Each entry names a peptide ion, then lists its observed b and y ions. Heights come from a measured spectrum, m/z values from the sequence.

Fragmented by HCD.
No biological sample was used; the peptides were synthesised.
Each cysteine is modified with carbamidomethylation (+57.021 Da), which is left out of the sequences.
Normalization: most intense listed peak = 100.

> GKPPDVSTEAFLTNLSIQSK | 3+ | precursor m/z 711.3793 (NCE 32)
147.113	7	y1
186.124	55	b2
234.145	34	y2
283.176	3	b3
338.205	1	y6^2
362.203	39	y3
445.751	3	y8^2
456.227	3	b9^2
475.287	29	y4
491.746	6	b10^2
495.256	4	b5
502.293	2	y9^2
562.320	87	y5
565.280	3	b11^2
594.325	10	b6
672.346	2	b13^2
675.404	43	y6
681.357	4	b7
729.367	1	b14^2
782.404	4	b8
785.909	1	b15^2
789.446	60	y7
890.494	100	y8
911.447	13	b9
925.481	1	y17^2
974.007	5	y18^2
982.484	47	b10
1003.578	28	y9
1129.552	46	b11
1150.647	8	y10
1221.684	4	y11
1242.636	9	b12
1343.684	2	b13
1457.727	2	b14

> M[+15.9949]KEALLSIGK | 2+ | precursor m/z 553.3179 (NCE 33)
147.113	41	y1
204.134	100	y2
276.138	7	b2
317.218	25	y3
404.250	39	y4
405.180	4	b3
476.217	6	b4
517.334	19	y5
589.301	22	b5
630.419	11	y6
701.456	18	y7
702.385	14	b6
789.417	22	b7
830.498	36	y8
902.502	4	b8
959.523	4	b9

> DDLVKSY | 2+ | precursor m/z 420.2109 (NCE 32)
182.081	34	y1
231.061	51	b2
269.113	19	y2
344.145	13	b3
397.208	100	y3
496.277	52	y4
609.361	15	y5
658.341	4	b6

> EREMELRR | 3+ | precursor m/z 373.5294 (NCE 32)
166.114	1	y2^2
175.119	43	y1
222.656	100	y3^2
286.151	9	b2
287.177	4	y4^2
352.697	21	y5^2
415.194	16	b3
417.219	29	y6^2
444.304	1	y3
472.735	6	b7^2
546.234	14	b4
675.277	22	b5

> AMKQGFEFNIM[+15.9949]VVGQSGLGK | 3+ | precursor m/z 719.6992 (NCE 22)
147.113	8	y1
203.085	4	b2
204.134	18	y2
317.218	5	y3
331.180	4	b3
373.214	5	y8^2
374.240	7	y4
422.748	5	y9^2
459.238	4	b4
461.272	13	y5
496.266	29	y10^2
516.260	4	b5
527.245	17	b9^2
552.808	28	y11^2
583.787	25	b10^2
609.829	10	y12^2
646.352	100	y7
657.305	42	b11^2
663.328	14	b6
683.363	25	y13^2
706.839	37	b12^2
745.420	90	y8
747.885	8	y14^2
756.373	24	b13^2
784.884	4	b14^2
792.371	12	b7
821.419	3	y15^2
844.489	55	y9
848.913	4	b15^2
849.930	3	y16^2
913.959	5	y17^2
939.439	7	b8
977.482	7	b18^2
978.006	15	y18^2
991.524	53	y10
1053.482	20	b9
1104.608	9	y11
1166.566	13	b10
1218.651	3	y12
1313.602	4	b11

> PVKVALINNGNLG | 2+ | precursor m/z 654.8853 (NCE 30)
189.123	73	y2
197.128	41	b2
325.223	53	b3
360.188	13	y4
418.274	8	b8^2
424.292	49	b4
474.231	9	y5
475.295	17	b9^2
495.329	66	b5
503.806	23	b10^2
560.827	92	b11^2
588.274	28	y6
608.413	97	b6
617.369	52	b12^2
701.358	15	y7
721.497	100	b7
814.442	8	y8
835.540	30	b8
949.583	18	b9
1006.604	21	b10
1112.642	21	y11
1120.647	76	b11

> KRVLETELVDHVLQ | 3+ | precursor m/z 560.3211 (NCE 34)
147.076	100	y1
249.182	1	b4^2
260.160	37	y2
285.203	4	b2
313.703	7	b5^2
359.229	2	y3
364.227	12	b6^2
384.272	2	b3
428.748	25	b7^2
485.290	14	b8^2
496.288	8	y4
497.356	10	b4
534.824	5	b9^2
592.338	35	b10^2
611.315	19	y5
626.398	28	b5
660.867	84	b11^2
710.383	55	y6
727.446	9	b6
766.943	12	b13^2
775.930	1	y13^2
823.467	16	y7
856.489	32	b7
952.510	4	y8
969.573	7	b8
1053.557	2	y9
1068.641	4	b9
1183.668	17	b10

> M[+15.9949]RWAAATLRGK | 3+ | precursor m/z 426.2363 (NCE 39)
147.113	24	y1
204.134	12	y2
237.163	3	y4^2
245.615	6	b3^2
281.134	4	b4^2
287.687	10	y5^2
304.144	23	b2
323.206	4	y6^2
360.235	18	y3
473.319	52	y4
490.223	30	b3
561.260	74	b4
574.367	100	y5
632.297	33	b5
645.404	74	y6
703.334	6	b6
716.441	25	y7
787.478	4	y8

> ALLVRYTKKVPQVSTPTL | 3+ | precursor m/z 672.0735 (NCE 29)
132.102	30	y1
185.128	14	b2
233.150	13	y2
298.213	4	b3
330.202	84	y3
431.250	4	y4
537.345	8	b9^2
553.382	4	b5
586.879	30	b10^2
617.350	3	y6
635.406	2	b11^2
699.435	16	b12^2
716.445	4	b6
748.969	25	b13^2
792.485	13	b14^2
817.493	7	b7
842.462	9	y8
843.009	100	b15^2
915.546	5	y16^2
942.059	22	b17^2
945.588	11	b8
1073.683	4	b9
1172.751	10	b10

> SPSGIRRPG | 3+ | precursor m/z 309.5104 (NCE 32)
173.092	11	y2
185.092	4	b2
299.693	2	y5^2
328.204	11	y6^2
329.193	6	y3
371.720	100	y7^2
420.246	31	y8^2
742.432	3	y7

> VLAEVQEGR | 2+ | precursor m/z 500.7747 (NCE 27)
213.160	52	b2
232.140	5	y2
284.197	10	b3
294.659	2	y5^2
361.183	6	y3
394.698	6	y7^2
413.239	8	b4
451.241	8	y8^2
489.242	19	y4
512.308	2	b5
588.310	22	y5
717.353	23	y6
788.390	100	y7
901.474	8	y8

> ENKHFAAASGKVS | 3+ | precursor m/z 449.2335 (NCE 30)
106.050	29	y1
205.118	49	y2
239.137	7	y5^2
244.093	9	b2
274.656	9	y6^2
328.661	22	b5^2
333.213	12	y3
364.180	21	b6^2
390.235	45	y4
435.217	9	b8^2
477.267	100	y5
487.756	12	y10^2
507.244	16	b10^2
509.247	21	b4
548.304	91	y6
551.804	8	y11^2
571.291	28	b11^2
608.825	9	y12^2
619.341	78	y7
656.315	14	b5
690.378	27	y8
727.352	13	b6
798.389	10	b7
869.426	8	b8
956.458	7	b9
1013.480	10	b10